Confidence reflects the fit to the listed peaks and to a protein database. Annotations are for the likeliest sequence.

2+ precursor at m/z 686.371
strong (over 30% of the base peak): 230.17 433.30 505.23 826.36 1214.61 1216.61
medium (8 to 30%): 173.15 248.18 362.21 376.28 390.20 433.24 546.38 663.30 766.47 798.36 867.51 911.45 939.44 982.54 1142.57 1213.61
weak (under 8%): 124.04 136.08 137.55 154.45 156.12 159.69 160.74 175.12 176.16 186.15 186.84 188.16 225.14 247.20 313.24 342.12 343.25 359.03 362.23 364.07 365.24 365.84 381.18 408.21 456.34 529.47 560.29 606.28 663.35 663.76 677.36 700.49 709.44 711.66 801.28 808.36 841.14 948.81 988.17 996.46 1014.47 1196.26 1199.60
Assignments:
376.28	y1 +K[TMT6plex]
433.30	y2 +G
546.38	y3 +I
709.44	y4 +Y
766.47	y5 +G
867.51	y6 +T
982.54	y7 +D
390.20	b1 +[TMT6plex]-C[Carbamidomethyl]
505.23	b2 +D
606.28	b3 +T
663.30	b4 +G
826.36	b5 +Y
939.44	b6 +I
996.46	b7 +G
362.21	a1
798.36	a5
911.45	a6
677.36	prec-H2O++
136.08	Imm-Y
230.17	cleaved tag
Peptide call: [TMT6plex]-C[Carbamidomethyl]DTGYIGK[TMT6plex]
P(correct): 99%
Not ruled out: none in contention
Calculated mass: 1370.7270 Da
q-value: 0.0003
Source protein: Integrin beta-2 (ITGB2, P05107)
Location: 472-479
Observed mass: 1370.727 Da
Residues whose order the peaks leave open: none

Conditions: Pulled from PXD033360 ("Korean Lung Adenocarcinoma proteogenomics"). Source species: Homo sapiens. Experimental condition: material: lung tissue; clinical group: never-smoker lung adenocarcinoma without EGFR or ALK alteration; extract: tryptic peptides, high-pH reversed-phase fraction, global proteome; fraction: 15. Proteolytic enzyme: trypsin. Fragment spectra were generated by HCD and measured on Q Exactive.